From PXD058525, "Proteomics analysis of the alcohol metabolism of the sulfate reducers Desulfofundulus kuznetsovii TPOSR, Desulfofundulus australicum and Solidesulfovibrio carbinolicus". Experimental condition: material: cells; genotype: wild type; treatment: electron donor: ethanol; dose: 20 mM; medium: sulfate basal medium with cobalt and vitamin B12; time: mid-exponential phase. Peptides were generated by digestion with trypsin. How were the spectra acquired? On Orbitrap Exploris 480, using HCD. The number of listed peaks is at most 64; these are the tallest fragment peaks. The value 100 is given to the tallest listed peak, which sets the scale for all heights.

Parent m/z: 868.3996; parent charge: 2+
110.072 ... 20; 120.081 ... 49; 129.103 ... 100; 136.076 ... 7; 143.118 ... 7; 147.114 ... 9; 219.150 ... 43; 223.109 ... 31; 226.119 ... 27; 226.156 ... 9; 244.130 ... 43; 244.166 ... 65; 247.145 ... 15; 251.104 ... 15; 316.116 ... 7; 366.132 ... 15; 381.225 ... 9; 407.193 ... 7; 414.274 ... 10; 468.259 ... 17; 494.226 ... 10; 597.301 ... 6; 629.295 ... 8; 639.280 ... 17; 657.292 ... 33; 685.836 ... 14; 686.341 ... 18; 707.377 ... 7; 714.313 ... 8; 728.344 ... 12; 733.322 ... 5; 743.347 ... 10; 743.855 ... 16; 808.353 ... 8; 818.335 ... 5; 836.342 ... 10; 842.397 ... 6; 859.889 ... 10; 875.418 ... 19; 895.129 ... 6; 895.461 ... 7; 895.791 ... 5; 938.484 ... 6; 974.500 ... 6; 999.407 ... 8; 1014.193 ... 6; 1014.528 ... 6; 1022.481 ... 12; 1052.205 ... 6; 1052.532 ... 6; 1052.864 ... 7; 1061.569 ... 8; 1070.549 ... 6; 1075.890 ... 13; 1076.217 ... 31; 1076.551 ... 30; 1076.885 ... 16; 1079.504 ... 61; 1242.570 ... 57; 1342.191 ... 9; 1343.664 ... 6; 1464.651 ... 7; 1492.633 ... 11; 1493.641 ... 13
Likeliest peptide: SYDKYGFFMESHPK
Posterior probability: 0.99
Close rivals: nothing close
Modified residues: none
Precursor mass error: +7.7 ppm
Matched intensity: 68%
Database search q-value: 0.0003
Neutral mass: 1734.785 Da
Specificity: one end was not made by the enzyme
Stretches of unproven order: S1-Y2
Interpreted peaks: 110.07 H immonium, 120.08 F immonium, 129.10 y1-H2O, 136.08 Y immonium, 147.11 y1, 223.11 a2, 226.16 y2-H2O, 244.13 internal-DK, 244.17 y2, 251.10 b2, 366.13 b3, 381.23 y3, 407.19 internal-YDK, 468.26 y4, 494.23 b4, 597.30 y5, 629.30 a5, 639.28 b5-H2O, 657.29 b5, 685.84 y11 2+, 686.34 y11 2+ 13C, 714.31 b6, 728.34 y6, 743.35 y12 2+, 743.86 y12 2+ 13C, 859.89 parent-NH3 2+, 875.42 y7, 1022.48 y8, 1079.50 y9, 1242.57 y10, 1492.63 b12, 1493.64 b12 13C